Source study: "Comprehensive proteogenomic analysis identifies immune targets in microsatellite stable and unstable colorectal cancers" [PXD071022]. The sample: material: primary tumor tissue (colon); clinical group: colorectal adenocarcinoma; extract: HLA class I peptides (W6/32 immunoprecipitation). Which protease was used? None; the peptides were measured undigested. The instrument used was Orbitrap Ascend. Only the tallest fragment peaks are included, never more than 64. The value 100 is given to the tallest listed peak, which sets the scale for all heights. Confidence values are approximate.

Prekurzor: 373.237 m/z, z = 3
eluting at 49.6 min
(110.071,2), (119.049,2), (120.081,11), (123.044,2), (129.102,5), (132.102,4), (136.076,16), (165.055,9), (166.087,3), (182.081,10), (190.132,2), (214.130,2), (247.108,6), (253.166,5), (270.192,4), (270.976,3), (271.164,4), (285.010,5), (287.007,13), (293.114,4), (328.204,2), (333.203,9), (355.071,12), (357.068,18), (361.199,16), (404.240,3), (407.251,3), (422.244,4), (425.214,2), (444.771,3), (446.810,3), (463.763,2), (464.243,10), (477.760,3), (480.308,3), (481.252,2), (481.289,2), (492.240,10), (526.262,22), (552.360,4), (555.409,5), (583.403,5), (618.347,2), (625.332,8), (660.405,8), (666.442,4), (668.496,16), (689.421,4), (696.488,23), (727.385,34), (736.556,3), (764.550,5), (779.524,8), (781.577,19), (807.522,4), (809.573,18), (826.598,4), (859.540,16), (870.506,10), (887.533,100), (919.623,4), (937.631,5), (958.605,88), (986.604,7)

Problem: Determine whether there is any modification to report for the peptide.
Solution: No, none to report.

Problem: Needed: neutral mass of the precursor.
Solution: (m/z − 1.00728) × 3 = 1116.689 Da.

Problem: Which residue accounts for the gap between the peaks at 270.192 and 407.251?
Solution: gap=137.059; residue=histidine (H); residue mass=137.059

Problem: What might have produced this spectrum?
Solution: LRHPRINVL
Probability: 99%

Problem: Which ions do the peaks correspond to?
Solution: 887.533: b_7 | 958.605: a_8 | 859.540: a_7 | 870.506: b_7-NH3 | 660.405: b_5 | 986.604: b_8 | 253.166: b_2-NH3 | 132.102: y_1 | 270.192: b_2 | 407.251: b_3 | 110.071: immonium H | 481.289: internal PRIN
Probable co-eluting peptide: RGFMVTRSY, 3+, precursor 372.86. Ions: 182.081: y_1 | 214.130: b_2 | 361.199: b_3 | 425.214: y_3 | 492.240: b_4 | 526.262: y_4 | 625.332: y_5